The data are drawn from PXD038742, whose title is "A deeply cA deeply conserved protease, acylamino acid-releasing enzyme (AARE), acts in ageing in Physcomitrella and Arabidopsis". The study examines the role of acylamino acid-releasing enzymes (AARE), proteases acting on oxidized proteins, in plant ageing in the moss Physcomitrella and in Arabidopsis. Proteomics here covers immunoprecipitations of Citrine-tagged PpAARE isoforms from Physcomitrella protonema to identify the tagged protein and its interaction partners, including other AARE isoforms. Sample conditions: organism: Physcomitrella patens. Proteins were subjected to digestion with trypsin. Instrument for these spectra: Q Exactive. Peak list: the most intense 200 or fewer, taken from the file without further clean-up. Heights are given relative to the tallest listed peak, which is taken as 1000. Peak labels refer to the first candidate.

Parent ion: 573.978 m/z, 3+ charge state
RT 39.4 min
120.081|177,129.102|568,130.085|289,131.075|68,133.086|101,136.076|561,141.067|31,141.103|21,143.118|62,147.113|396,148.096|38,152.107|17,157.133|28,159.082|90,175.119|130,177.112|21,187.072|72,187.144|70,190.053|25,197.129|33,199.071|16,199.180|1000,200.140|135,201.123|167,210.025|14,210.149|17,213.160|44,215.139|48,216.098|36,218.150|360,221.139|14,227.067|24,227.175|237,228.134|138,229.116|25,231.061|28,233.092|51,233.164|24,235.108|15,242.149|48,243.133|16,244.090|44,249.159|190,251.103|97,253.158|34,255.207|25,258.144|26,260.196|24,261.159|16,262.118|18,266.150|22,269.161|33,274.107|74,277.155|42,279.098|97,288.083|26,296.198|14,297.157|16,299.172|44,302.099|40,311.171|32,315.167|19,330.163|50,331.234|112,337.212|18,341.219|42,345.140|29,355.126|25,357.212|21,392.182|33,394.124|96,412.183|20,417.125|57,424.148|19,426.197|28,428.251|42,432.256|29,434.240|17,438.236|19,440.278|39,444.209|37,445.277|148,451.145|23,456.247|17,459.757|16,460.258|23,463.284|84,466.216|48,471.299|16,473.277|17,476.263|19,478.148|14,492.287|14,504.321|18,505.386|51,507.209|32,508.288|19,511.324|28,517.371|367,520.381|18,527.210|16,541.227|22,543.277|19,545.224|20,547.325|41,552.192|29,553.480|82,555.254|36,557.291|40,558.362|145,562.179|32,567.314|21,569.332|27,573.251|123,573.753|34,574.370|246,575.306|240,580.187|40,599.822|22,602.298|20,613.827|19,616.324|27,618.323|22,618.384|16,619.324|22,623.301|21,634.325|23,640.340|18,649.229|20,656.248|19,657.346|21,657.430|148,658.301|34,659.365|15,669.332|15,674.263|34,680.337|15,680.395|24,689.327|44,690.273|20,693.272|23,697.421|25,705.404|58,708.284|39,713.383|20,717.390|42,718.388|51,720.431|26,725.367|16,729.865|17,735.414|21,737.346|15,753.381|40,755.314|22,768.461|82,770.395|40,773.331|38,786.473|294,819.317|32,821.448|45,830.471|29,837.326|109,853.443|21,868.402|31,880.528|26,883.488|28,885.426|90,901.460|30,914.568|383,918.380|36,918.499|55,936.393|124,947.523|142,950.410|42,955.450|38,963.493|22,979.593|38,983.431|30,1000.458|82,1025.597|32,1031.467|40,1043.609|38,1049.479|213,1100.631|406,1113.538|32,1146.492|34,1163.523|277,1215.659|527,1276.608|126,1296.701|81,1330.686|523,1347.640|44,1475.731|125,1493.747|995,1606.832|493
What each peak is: 129.102 (y1-H2O) | 130.085 (y1-NH3) | 136.076 (imm Y) | 147.113 (y1) | 187.072 (int(GE)) | 199.180 (a2) | 200.140 (y2-H2O) | 201.123 (y2-NH3) | 213.160 (int(VL)) | 218.150 (y2) | 227.175 (b2) | 228.134 (int(LN)) | 229.116 (int(EV)) | 231.061 (int(DD)) | 249.159 (int(LY-CO)) | 251.103 (int(YD-CO)) | 258.144 (int(EK)) | 277.155 (int(LY)) | 279.098 (int(YD)) | 288.083 (int(DDG)) | 297.157 (int(GEK-H2O)) | 299.172 (int(NLA)) | 302.099 (int(DGE)) | 315.167 (int(GEK)) | 331.234 (y3) | 341.219 (int(LNL)) | 357.212 (int(KEV)) | 392.182 (int(LYD)) | 394.124 (int(YDD)) | 417.125 (int(DDGE)) | 428.251 (y4-NH3) | 444.209 (int(GEKE)) | 445.277 (y4) | 451.145 (int(YDDG)) | 456.247 (int(EVLN)) | 507.209 (int(LYDD)) | 558.362 (y5) | 599.822 (y11-NH3²⁺) | 657.430 (y6) | 768.461 (y7-H2O) | 786.473 (y7) | 914.568 (y8) | 1025.597 (y9-H2O) | 1043.609 (y9) | 1100.631 (y10) | 1215.659 (y11) | 1330.686 (y12) | 1475.731 (y13-H2O) | 1493.747 (y13) | 1606.832 (y14)
Ranking:
1) ILYDDGEKEVLNLAK - 0.99
PTMs: none
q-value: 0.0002
Measured neutral mass: 1718.912 Da